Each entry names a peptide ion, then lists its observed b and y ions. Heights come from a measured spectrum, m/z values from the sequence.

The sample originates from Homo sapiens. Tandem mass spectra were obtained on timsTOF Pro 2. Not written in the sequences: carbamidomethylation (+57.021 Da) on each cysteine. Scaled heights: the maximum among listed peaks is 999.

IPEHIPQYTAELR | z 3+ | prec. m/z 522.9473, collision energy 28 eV
-----
mz 978.504 intensity 679 <b8>
mz 977.505 intensity 595 <y8>
mz 880.452 intensity 237 <y7>
mz 815.441 intensity 288 <b7>
mz 752.394 intensity 674 <y6>
mz 727.375 intensity 599 <y12^2>
mz 678.849 intensity 999 <y11^2>
mz 590.330 intensity 432 <b5>
mz 589.330 intensity 386 <y5>
mz 489.256 intensity 307 <y8^2>
mz 488.283 intensity 483 <y4>
mz 477.246 intensity 585 <b4>
mz 417.246 intensity 604 <y3>
mz 340.187 intensity 474 <b3>
mz 288.203 intensity 822 <y2>
-----

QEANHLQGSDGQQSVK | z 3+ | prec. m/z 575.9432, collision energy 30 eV
-----
mz 1080.470 intensity 381 <b10>
mz 905.432 intensity 345 <y9>
mz 848.411 intensity 237 <y8>
mz 761.379 intensity 282 <y7>
mz 734.861 intensity 730 <y14^2>
mz 699.342 intensity 761 <y13^2>
mz 693.331 intensity 515 <b6>
mz 646.352 intensity 457 <y6>
mz 573.791 intensity 999 <y11^2>
mz 461.272 intensity 493 <y4>
mz 411.199 intensity 847 <b7^2>
-----

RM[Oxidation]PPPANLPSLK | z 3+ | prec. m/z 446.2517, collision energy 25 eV
-----
mz 839.499 intensity 197 <y8>
mz 780.382 intensity 174 <b7>
mz 742.446 intensity 288 <y7>
mz 671.409 intensity 505 <y6>
mz 666.339 intensity 256 <b6>
mz 557.366 intensity 229 <y5>
mz 539.279 intensity 353 <b10^2>
mz 447.237 intensity 555 <b8^2>
mz 444.282 intensity 315 <y4>
mz 390.695 intensity 338 <b7^2>
mz 347.229 intensity 254 <y3>
mz 333.673 intensity 260 <b6^2>
mz 304.144 intensity 999 <b2>
mz 279.186 intensity 517 <y5^2>
mz 249.628 intensity 367 <b4^2>
-----

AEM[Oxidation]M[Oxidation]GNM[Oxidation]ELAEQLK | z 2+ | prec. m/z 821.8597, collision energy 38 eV
-----
mz 1295.597 intensity 389 <y11>
mz 1255.464 intensity 451 <b11>
mz 1148.562 intensity 90 <y10>
mz 1055.384 intensity 867 <b9>
mz 977.497 intensity 618 <y8>
mz 830.462 intensity 777 <y7>
mz 813.258 intensity 902 <b7>
mz 701.419 intensity 569 <y6>
mz 588.335 intensity 999 <y5>
mz 552.179 intensity 943 <b5>
mz 517.298 intensity 513 <y4>
mz 495.158 intensity 992 <b4>
mz 388.255 intensity 437 <y3>
-----

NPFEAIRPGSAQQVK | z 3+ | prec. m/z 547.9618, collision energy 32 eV
-----
mz 970.543 intensity 149 <y9>
mz 814.442 intensity 114 <y8>
mz 764.418 intensity 176 <y14^2>
mz 717.389 intensity 317 <y7>
mz 715.891 intensity 284 <y13^2>
mz 642.357 intensity 999 <y12^2>
mz 634.823 intensity 185 <b12^2>
mz 577.836 intensity 250 <y11^2>
mz 542.317 intensity 339 <y10^2>
mz 502.298 intensity 206 <y4>
mz 488.214 intensity 201 <b4>
mz 485.775 intensity 339 <y9^2>
mz 359.171 intensity 195 <b3>
mz 246.181 intensity 218 <y2>
-----

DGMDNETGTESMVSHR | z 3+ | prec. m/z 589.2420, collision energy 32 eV
-----
mz 1233.553 intensity 343 <y11>
mz 1104.510 intensity 215 <y10>
mz 1003.463 intensity 380 <y9>
mz 946.441 intensity 159 <y8>
mz 845.393 intensity 292 <y7>
mz 825.846 intensity 327 <y15^2>
mz 797.335 intensity 420 <y14^2>
mz 731.815 intensity 999 <y13^2>
mz 716.351 intensity 441 <y6>
mz 674.302 intensity 269 <y12^2>
mz 662.209 intensity 228 <b6>
mz 629.319 intensity 318 <y5>
mz 617.280 intensity 440 <y11^2>
mz 552.759 intensity 374 <y10^2>
mz 502.235 intensity 228 <y9^2>
mz 498.278 intensity 463 <y4>
mz 473.724 intensity 318 <y8^2>
mz 423.200 intensity 323 <y7^2>
mz 419.123 intensity 459 <b4>
mz 399.210 intensity 356 <y3>
mz 358.679 intensity 19 <y6^2>
mz 315.163 intensity 244 <y5^2>
mz 312.178 intensity 281 <y2>
mz 304.096 intensity 232 <b3>
-----

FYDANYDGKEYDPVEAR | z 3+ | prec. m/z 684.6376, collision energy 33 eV
-----
mz 1441.659 intensity 231 <y12>
mz 1278.596 intensity 15 <y11>
mz 1203.495 intensity 111 <b10>
mz 1163.569 intensity 159 <y10>
mz 978.453 intensity 212 <y8>
mz 952.919 intensity 286 <y16^2>
mz 889.336 intensity 155 <b7>
mz 871.387 intensity 681 <y15^2>
mz 849.410 intensity 144 <y7>
mz 813.873 intensity 414 <y14^2>
mz 778.355 intensity 233 <y13^2>
mz 774.309 intensity 256 <b6>
mz 741.296 intensity 231 <b12^2>
mz 721.333 intensity 194 <y12^2>
mz 686.347 intensity 235 <y6>
mz 683.783 intensity 121 <b11^2>
mz 639.802 intensity 252 <y11^2>
mz 611.246 intensity 163 <b5>
mz 582.288 intensity 219 <y10^2>
mz 571.320 intensity 999 <y5>
mz 553.777 intensity 72 <y9^2>
mz 497.203 intensity 141 <b4>
mz 474.267 intensity 79 <y4>
mz 426.166 intensity 447 <b3>
mz 311.139 intensity 198 <b2>
-----

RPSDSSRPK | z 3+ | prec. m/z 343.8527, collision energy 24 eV
-----
mz 776.390 intensity 299 <y7>
mz 689.358 intensity 796 <y6>
mz 574.331 intensity 643 <y5>
mz 543.252 intensity 852 <b5>
mz 487.299 intensity 807 <y4>
mz 456.220 intensity 824 <b4>
mz 341.193 intensity 999 <b3>
-----

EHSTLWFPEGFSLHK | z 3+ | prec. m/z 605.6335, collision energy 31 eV
-----
mz 1247.621 intensity 60 <y10>
mz 1061.542 intensity 126 <y9>
mz 914.473 intensity 572 <y8>
mz 901.420 intensity 290 <b7>
mz 817.420 intensity 255 <y7>
mz 774.896 intensity 27 <y13^2>
mz 754.352 intensity 372 <b6>
mz 688.378 intensity 365 <y6>
mz 631.356 intensity 225 <y5>
mz 624.314 intensity 60 <y10^2>
mz 568.273 intensity 890 <b5>
mz 531.274 intensity 132 <y9^2>
mz 484.288 intensity 151 <y4>
mz 457.740 intensity 999 <y8^2>
mz 455.188 intensity 124 <b4>
mz 397.256 intensity 116 <y3>
mz 377.680 intensity 100 <b6^2>
mz 344.692 intensity 199 <y6^2>
mz 284.172 intensity 116 <y2>
mz 267.109 intensity 163 <b2>
-----

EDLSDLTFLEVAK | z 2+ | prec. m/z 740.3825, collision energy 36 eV
-----
mz 1122.604 intensity 227 <y10>
mz 1035.572 intensity 653 <y9>
mz 807.461 intensity 330 <y7>
mz 706.413 intensity 406 <y6>
mz 560.220 intensity 999 <b5>
mz 445.193 intensity 287 <b4>
mz 317.218 intensity 346 <y3>
-----

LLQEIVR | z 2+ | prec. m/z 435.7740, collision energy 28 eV
-----
mz 757.457 intensity 611 <y6>
mz 644.373 intensity 999 <y5>
mz 516.314 intensity 801 <y4>
mz 387.271 intensity 607 <y3>
mz 355.234 intensity 174 <b3>
mz 274.187 intensity 317 <y2>
-----

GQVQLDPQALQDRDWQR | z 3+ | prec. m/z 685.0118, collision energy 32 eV
-----
mz 1187.592 intensity 342 <y9>
mz 934.474 intensity 999 <y15^2>
mz 884.940 intensity 828 <y14^2>
mz 866.437 intensity 220 <b8>
mz 820.911 intensity 538 <y13^2>
mz 764.369 intensity 590 <y12^2>
mz 706.855 intensity 880 <y11^2>
mz 658.329 intensity 440 <y10^2>
mz 641.325 intensity 304 <b6>
mz 604.284 intensity 185 <y4>
mz 526.298 intensity 437 <b5>
mz 489.257 intensity 265 <y3>
mz 413.214 intensity 374 <b4>
mz 285.156 intensity 475 <b3>
-----

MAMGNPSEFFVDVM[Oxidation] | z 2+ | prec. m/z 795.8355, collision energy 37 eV
-----
mz 1425.618 intensity 653 <b13>
mz 1326.549 intensity 318 <b12>
mz 1211.522 intensity 505 <b11>
mz 1112.454 intensity 66 <b10>
mz 1086.481 intensity 461 <y9>
mz 989.428 intensity 434 <y8>
mz 965.386 intensity 500 <b9>
mz 902.396 intensity 511 <y7>
mz 818.317 intensity 461 <b8>
mz 689.275 intensity 516 <b7>
mz 626.285 intensity 714 <y5>
mz 602.242 intensity 785 <b6>
mz 505.190 intensity 664 <b5>
mz 479.217 intensity 384 <y4>
mz 380.149 intensity 593 <y3>
mz 265.122 intensity 999 <y2>
-----

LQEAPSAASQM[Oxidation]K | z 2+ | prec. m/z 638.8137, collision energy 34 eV
-----
mz 1035.478 intensity 271 <y10>
mz 906.435 intensity 58 <y9>
mz 835.398 intensity 351 <y8>
mz 651.313 intensity 250 <y6>
mz 580.276 intensity 707 <y5>
mz 509.239 intensity 627 <y4>
mz 442.230 intensity 313 <b4>
mz 371.193 intensity 999 <b3>
mz 242.150 intensity 399 <b2>
-----